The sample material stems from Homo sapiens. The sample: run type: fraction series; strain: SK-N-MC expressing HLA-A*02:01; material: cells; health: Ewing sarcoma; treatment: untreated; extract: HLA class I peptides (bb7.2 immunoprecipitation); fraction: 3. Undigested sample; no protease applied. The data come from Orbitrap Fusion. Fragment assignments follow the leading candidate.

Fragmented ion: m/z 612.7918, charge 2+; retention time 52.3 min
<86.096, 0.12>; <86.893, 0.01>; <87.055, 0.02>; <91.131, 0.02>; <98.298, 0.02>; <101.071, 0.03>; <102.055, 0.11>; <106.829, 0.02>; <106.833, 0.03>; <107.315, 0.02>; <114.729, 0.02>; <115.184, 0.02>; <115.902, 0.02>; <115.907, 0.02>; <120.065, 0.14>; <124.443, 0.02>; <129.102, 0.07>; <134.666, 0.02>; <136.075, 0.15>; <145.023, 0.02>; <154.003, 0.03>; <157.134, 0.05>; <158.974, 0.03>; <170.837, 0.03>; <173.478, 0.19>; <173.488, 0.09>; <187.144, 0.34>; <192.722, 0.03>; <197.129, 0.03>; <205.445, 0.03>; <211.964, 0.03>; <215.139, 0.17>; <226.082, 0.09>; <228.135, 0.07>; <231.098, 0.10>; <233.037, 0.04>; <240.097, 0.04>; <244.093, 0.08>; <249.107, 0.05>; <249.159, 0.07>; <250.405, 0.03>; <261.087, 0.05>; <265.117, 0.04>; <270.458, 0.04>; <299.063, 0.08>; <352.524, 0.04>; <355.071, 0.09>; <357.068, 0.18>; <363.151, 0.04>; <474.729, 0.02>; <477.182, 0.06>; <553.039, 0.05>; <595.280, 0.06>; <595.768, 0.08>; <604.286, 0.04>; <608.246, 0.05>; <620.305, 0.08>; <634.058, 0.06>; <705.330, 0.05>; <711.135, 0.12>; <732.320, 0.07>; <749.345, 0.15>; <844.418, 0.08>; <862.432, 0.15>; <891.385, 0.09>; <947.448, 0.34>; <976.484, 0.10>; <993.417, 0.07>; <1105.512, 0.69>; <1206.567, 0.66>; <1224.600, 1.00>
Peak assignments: 120.065 is y1, 249.107 is y2, 363.151 is y3, 215.139 is b2, 620.305 is b5, 749.345 is b6, 862.432 is b7, 976.484 is b8, 1105.512 is b9, 102.055 is y1-H2O, 231.098 is y2-H2O, 993.417 is y8-NH3, 197.129 is b2-H2O, 732.320 is b6-NH3, 844.418 is b7-H2O, 187.144 is a2, 604.286 is precursor-NH3^2, 86.096 is Imm-L/I, 87.055 is Imm-N, 101.071 is Imm-Q, 136.075 is Imm-Y
First choice: TIYNQELNET
ID confidence: 99%
Formula: C52H81N13O21
Protein: Structural maintenance of chromosomes protein 3 (SMC3, Q9UQE7)
Protein positions: 226-235
Protein's organism: Homo sapiens